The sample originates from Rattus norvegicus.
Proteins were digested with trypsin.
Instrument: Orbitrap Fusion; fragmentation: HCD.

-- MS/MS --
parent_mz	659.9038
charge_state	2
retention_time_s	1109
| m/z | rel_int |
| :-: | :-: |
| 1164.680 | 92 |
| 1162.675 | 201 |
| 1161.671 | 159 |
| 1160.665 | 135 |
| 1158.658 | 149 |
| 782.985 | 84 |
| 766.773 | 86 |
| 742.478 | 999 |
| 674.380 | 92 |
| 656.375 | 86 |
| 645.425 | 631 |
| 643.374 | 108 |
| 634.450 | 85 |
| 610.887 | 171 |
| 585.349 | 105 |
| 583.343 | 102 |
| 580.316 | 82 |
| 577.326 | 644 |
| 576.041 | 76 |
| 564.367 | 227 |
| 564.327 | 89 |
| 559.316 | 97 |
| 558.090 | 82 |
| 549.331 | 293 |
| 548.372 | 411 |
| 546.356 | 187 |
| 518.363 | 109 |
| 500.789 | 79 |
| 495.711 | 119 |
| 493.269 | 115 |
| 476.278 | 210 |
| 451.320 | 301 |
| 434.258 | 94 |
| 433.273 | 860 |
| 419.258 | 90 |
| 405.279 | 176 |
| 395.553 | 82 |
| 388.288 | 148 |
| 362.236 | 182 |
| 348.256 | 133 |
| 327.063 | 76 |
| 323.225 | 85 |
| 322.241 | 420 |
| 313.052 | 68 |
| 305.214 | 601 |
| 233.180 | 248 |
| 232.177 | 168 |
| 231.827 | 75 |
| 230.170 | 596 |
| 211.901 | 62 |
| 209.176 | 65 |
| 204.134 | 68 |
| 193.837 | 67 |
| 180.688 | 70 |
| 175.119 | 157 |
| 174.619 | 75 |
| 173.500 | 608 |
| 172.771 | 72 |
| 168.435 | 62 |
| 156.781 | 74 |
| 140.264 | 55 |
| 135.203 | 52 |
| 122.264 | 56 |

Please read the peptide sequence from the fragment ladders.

Precursor m/z 659.9038, charge 2+, neutral mass 1317.793 Da.

We read the y series from the C-terminus, starting from water plus a proton (19.018):
y1 451.320: +432.302 = K(+304.21)
y2 548.372: +97.052 = P
y3 645.425: +97.053 = P
y4 742.478: +97.053 = P
Gap from the last y ion to MH+: 576.32 = a gap that this step does not resolve

b ladder (N-terminus first), start = proton (1.007):
b1 362.236: +361.229 = G with the terminal +304.21
b2 419.258: +57.022 = G
b3 476.278: +57.020 = G
b4 577.326: +101.048 = T
b5 674.380: +97.054 = P
From the end of the b ladder to the whole peptide (MH+, less water): 626.41 = a gap that this step does not resolve

With a calculated mass of 1317.790 Da, [TMTpro]-GGGTPPPK[TMTpro] is the matched peptide.

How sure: 0.99
Ions assigned:
ion	m/z
cleaved tag	305.214
b1	362.236
b2	419.258
y1	451.320
b3	476.278
y2	548.372
a4	549.331
b4-H2O	559.316
b4	577.326
y3	645.425
b5-H2O	656.375
b5	674.380
y4	742.478